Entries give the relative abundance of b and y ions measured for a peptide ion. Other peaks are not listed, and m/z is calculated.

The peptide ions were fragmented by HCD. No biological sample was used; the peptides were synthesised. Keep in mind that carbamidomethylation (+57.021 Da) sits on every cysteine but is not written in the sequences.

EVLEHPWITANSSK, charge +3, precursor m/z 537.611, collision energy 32
147.11 -> 100 (y1+)
218.11 -> 4 (y4++)
234.14 -> 29 (y2+)
304.16 -> 40 (y6++)
321.18 -> 26 (y3+)
342.20 -> 7 (b3+)
353.18 -> 3 (b6++)
360.70 -> 2 (y7++)
435.22 -> 32 (y4+)
502.26 -> 30 (y9++)
502.76 -> 22 (b8++)
506.26 -> 28 (y5+)
553.29 -> 4 (b9++)
570.79 -> 5 (y10++)
607.30 -> 98 (y6+)
608.30 -> 23 (b5+)
635.31 -> 9 (y11++)
691.86 -> 35 (y12++)
705.36 -> 8 (b6+)
720.39 -> 15 (y7+)
741.39 -> 2 (y13++)
891.44 -> 10 (b7+)
906.47 -> 25 (y8+)
1003.52 -> 61 (y9+)
1004.52 -> 19 (b8+)
1140.58 -> 2 (y10+)

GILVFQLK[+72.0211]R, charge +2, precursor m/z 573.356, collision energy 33
171.11 -> 28 (b2+)
175.12 -> 18 (y1+)
284.20 -> 42 (b3+)
375.24 -> 9 (y2+)
382.23 -> 2 (y5++)
383.27 -> 2 (b4+)
488.32 -> 15 (y3+)
616.38 -> 26 (y4+)
763.45 -> 100 (y5+)
862.51 -> 49 (y6+)
975.60 -> 24 (y7+)

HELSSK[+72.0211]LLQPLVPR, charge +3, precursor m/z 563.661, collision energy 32
134.06 -> 1 (b2++)
175.12 -> 18 (y1+)
186.12 -> 1 (y3++)
267.11 -> 9 (b2+)
272.17 -> 18 (y2+)
291.19 -> 21 (y5++)
371.24 -> 7 (y3+)
377.69 -> 10 (b6++)
380.19 -> 6 (b3+)
434.23 -> 4 (b7++)
467.22 -> 4 (b4+)
484.32 -> 8 (y4+)
490.77 -> 2 (b8++)
554.80 -> 4 (b9++)
581.38 -> 100 (y5+)
603.33 -> 2 (b10++)
709.44 -> 21 (y6+)
754.37 -> 30 (b6+)
822.52 -> 8 (y7+)
867.46 -> 32 (b7+)
935.60 -> 2 (y8+)
980.54 -> 11 (b8+)
1108.60 -> 1 (b9+)

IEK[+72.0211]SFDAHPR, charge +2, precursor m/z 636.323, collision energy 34
175.12 -> 25 (y1+)
243.13 -> 17 (b2+)
272.17 -> 59 (y2+)
409.23 -> 19 (y3+)
415.20 -> 5 (y7++)
443.25 -> 18 (b3+)
480.27 -> 48 (y4+)
515.26 -> 22 (y8++)
530.28 -> 2 (b4+)
579.78 -> 4 (y9++)
595.29 -> 25 (y5+)
742.36 -> 40 (y6+)
829.40 -> 100 (y7+)
1000.47 -> 4 (b8+)
1029.51 -> 55 (y8+)
1158.55 -> 15 (y9+)

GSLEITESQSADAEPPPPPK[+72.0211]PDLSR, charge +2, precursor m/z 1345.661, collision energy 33
175.12 -> 6 (y1+)
375.24 -> 6 (y3+)
387.19 -> 4 (b4+)
587.31 -> 10 (y5+)
981.54 -> 12 (y8+)
1078.59 -> 21 (y9+)
1175.64 -> 21 (y10+)
1272.69 -> 100 (y11+)
1472.77 -> 6 (y13+)

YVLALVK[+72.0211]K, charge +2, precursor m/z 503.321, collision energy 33
147.11 -> 8 (y1+)
263.14 -> 55 (b2+)
280.19 -> 2 (y4++)
347.23 -> 79 (y2+)
372.25 -> 1 (y6++)
376.22 -> 7 (b3+)
446.30 -> 33 (y3+)
447.26 -> 3 (b4+)
559.38 -> 37 (y4+)
630.42 -> 48 (y5+)
743.50 -> 100 (y6+)
842.57 -> 10 (y7+)

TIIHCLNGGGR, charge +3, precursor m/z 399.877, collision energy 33
175.12 -> 32 (y1+)
215.14 -> 14 (b2+)
232.14 -> 8 (y2+)
289.16 -> 14 (y3+)
313.16 -> 22 (b5++)
346.18 -> 48 (y4+)
435.70 -> 54 (y8++)
460.23 -> 49 (y5+)
465.28 -> 6 (b4+)
573.31 -> 43 (y6+)
625.31 -> 64 (b5+)
733.34 -> 100 (y7+)
738.40 -> 7 (b6+)

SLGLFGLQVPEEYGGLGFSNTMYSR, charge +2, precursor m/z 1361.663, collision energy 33
175.12 -> 10 (y1+)
201.12 -> 10 (b2+)
258.14 -> 26 (b3+)
262.15 -> 7 (y2+)
371.23 -> 9 (b4+)
425.21 -> 8 (y3+)
518.30 -> 4 (b5+)
556.25 -> 4 (y4+)
575.32 -> 5 (b6+)
657.30 -> 7 (y5+)
688.40 -> 5 (b7+)
771.35 -> 7 (y6+)
816.46 -> 6 (b8+)
858.38 -> 9 (y7+)
904.40 -> 3 (y16++)
915.53 -> 4 (b9+)
1005.45 -> 6 (y8+)
1062.47 -> 20 (y9+)
1175.55 -> 3 (y10+)
1232.57 -> 9 (y11+)
1289.59 -> 24 (y12+)
1452.66 -> 22 (y13+)
1581.70 -> 9 (y14+)
1710.74 -> 3 (y15+)
1807.80 -> 100 (y16+)
1906.86 -> 15 (y17+)

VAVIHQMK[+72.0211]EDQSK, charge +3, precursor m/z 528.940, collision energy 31
147.11 -> 27 (y1+)
171.11 -> 89 (b2+)
234.14 -> 20 (y2+)
270.18 -> 9 (b3+)
362.20 -> 11 (y3+)
403.70 -> 1 (y6++)
477.23 -> 18 (y4+)
533.25 -> 1 (y8++)
601.78 -> 100 (y9++)
606.27 -> 21 (y5+)
648.38 -> 1 (b6+)
658.32 -> 31 (y10++)
707.85 -> 39 (y11++)
743.37 -> 66 (y12++)
806.39 -> 17 (y6+)
937.43 -> 21 (y7+)
1065.49 -> 23 (y8+)
1202.55 -> 17 (y9+)
1315.63 -> 2 (y10+)